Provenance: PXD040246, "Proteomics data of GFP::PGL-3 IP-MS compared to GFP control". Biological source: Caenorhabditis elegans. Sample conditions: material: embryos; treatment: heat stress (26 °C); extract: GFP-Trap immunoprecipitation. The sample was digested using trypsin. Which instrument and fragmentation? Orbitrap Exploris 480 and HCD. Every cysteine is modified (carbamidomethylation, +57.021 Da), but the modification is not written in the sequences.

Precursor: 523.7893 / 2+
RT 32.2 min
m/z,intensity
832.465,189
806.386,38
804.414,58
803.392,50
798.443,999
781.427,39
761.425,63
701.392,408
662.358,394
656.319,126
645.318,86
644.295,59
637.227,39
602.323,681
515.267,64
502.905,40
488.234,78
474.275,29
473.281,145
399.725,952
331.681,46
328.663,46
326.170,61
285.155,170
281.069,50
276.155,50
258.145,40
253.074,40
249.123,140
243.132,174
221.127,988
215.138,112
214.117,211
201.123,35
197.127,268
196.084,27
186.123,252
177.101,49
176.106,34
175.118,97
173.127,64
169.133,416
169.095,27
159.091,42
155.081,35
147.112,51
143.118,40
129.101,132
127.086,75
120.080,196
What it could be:
1. TFPVEGQLR (fairly high)
Elemental formula: C47H75N13O14
Calculated monoisotopic mass: 1045.5556 Da
Mass error: +8.0 ppm
Cleavages seen: 5 of 8
Stretches of unproven order: T1-F2, G6-L8
Annotated peaks:
y7+: 798.443
a2+: 221.127
y7++: 399.725
y5+: 602.323
PV-CO internal: 169.133
y6+: 701.392
PV internal: 197.127
immonium F: 120.080
y4+: 473.281
b2+: 249.123
y1+: 175.118
prec-NH3++: 515.267
PVE internal: 326.170